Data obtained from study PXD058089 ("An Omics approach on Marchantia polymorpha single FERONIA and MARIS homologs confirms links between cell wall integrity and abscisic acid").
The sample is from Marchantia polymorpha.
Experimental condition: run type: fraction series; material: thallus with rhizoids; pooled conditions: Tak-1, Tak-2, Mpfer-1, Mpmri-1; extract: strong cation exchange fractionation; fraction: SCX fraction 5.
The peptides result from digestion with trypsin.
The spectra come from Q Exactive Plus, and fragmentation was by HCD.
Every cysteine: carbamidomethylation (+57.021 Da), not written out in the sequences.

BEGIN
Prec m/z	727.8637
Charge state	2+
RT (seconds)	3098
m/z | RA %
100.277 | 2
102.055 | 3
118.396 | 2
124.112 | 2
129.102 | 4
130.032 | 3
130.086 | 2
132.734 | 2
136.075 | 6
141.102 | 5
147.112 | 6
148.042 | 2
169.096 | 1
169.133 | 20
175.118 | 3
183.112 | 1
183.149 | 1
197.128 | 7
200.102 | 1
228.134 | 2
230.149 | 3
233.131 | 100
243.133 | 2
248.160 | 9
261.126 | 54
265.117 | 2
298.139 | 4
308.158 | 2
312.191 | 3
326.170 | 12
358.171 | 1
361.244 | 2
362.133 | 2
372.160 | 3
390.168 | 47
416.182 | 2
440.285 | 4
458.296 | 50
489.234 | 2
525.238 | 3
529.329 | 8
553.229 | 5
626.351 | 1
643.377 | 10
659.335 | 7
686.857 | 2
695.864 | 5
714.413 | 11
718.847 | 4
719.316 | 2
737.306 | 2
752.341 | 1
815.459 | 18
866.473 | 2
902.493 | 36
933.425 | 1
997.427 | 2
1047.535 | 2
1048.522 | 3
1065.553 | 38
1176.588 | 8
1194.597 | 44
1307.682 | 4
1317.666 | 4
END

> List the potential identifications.
M[Oxidation]IEYSTANAPLTK, 0.99

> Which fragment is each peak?
imm(E) 102.06
y1-H2O 129.10
y1-NH3 130.09
imm(Y) 136.08
AP-CO internal 141.10
y1 147.11
AP internal 169.10
b2-CH4SO 197.13
y2-H2O 230.15
a2 233.13
IE internal 243.13
y2 248.16
b2 261.13
PLT internal 312.19
b3-CH4SO 326.17
TANA internal 358.17
y3 361.24
b3-H2O 372.16
b3 390.17
y4-H2O 440.29
y4 458.30
b4-CH4SO 489.23
a4 525.24
y5 529.33
b4 553.23
y6-NH3 626.35
y6 643.38
p-CH4SO 2+ 695.86
y7 714.41
y8 815.46
y9 902.49
b9-CH4SO 933.43
b9 997.43
y10-H2O 1047.54
y10-NH3 1048.52
y10 1065.55
y11-H2O 1176.59
y11 1194.60
y12 1307.68

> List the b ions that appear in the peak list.
b2, b3, b4 and b9.

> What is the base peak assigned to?
You are looking at a2 at m/z 233.131, which corresponds to the first 2 residues (MI), charge 1+, minus CO.

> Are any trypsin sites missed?
There are none.

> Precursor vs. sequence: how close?
Calc. m/z 727.8634, error +0.4 ppm.